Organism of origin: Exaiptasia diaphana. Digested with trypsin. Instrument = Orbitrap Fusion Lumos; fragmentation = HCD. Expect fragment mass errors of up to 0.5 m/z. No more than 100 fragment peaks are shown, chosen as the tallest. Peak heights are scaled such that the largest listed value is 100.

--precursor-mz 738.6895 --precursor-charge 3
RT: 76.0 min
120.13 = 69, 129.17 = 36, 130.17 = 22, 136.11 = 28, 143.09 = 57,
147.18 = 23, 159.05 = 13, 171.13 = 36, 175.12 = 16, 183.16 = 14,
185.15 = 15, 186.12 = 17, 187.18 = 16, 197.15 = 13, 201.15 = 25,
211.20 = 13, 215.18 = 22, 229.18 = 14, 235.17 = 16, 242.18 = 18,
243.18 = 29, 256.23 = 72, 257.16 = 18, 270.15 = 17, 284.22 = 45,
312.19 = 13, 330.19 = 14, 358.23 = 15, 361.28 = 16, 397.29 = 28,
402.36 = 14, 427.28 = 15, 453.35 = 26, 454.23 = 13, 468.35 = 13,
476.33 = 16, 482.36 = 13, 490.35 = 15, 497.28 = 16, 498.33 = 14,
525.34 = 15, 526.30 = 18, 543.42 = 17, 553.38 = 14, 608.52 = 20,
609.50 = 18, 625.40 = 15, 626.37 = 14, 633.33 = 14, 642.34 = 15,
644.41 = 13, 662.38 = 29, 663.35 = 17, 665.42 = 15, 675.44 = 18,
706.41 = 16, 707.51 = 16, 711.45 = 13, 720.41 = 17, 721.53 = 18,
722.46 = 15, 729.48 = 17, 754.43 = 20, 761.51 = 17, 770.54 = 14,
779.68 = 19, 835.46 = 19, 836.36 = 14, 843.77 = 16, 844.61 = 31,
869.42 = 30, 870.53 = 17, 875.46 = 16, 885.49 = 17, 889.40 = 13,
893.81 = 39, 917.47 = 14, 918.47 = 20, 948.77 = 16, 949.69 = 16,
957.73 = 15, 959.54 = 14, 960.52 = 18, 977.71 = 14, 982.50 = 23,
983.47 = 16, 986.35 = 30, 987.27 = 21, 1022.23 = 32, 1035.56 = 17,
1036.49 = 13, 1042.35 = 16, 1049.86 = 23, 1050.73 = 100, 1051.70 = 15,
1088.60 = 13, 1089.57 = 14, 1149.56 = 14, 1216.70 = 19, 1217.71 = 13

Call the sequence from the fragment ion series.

Converting the precursor at m/z 738.6895 (3+) to neutral mass gives 2213.047 Da.

y series | from C-terminus | start H2O + H+ (19.018):
y1 147.18: +128.16 = K/Q
y3 361.28: +214.10 = a gap, perhaps D + V, or L/I + T
y4 476.33: +115.05 = D
y5 662.38: +186.05 = W
y6 761.51: +99.13 = V
y7 875.46: +113.95 = N
y8 1035.56: +160.10 = C(+57.02)
y9 1149.56: +114.00 = N
Spacing between the final y ion and MH+: 1064.49 = an unassigned stretch

Start at 1.007 (a proton) and follow the b series from the N-terminus:
b1 171.13: +170.12 = L/I with the terminal +57.02
b2 284.22: +113.09 = L/I
b3 397.29: +113.07 = L/I
b4 468.35: +71.06 = A
b5 525.34: +56.99 = G
b(n) 918.47: +393.13 = an unassigned stretch

From b 918.47, y 1149.56 and the neutral mass: 147.03 = F

What the steps support is [+57.0215]-LLLAG(393.13 Da)FNC[+57.0215]NVWD(214.10 Da)(K/Q); they leave the rest open. I and L are not distinguished.

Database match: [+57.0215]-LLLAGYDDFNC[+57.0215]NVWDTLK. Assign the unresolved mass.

393.13: YDD, 393.117 by calculation
214.10: TL, 214.132 by calculation
Its calculated mass is 2213.046 Da, and the precursor gives 2213.047.

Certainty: highly likely
Annotation: 120.13 immonium F, 129.17 y1-H2O, 136.11 immonium Y, 143.09 a1, 147.18 y1, 159.05 immonium W, 171.13 b1, 242.18 y2-H2O, 243.18 y2-NH3, 256.23 a2, 284.22 b2, 361.28 y3, 397.29 b3, 468.35 b4, 476.33 y4, 525.34 b5, 662.38 y5, 706.41 y11²⁺, 761.51 y6, 875.46 y7, 918.47 b8, 1022.23 y17²⁺, 1035.56 y8, 1036.49 y8 isotope, 1149.56 y9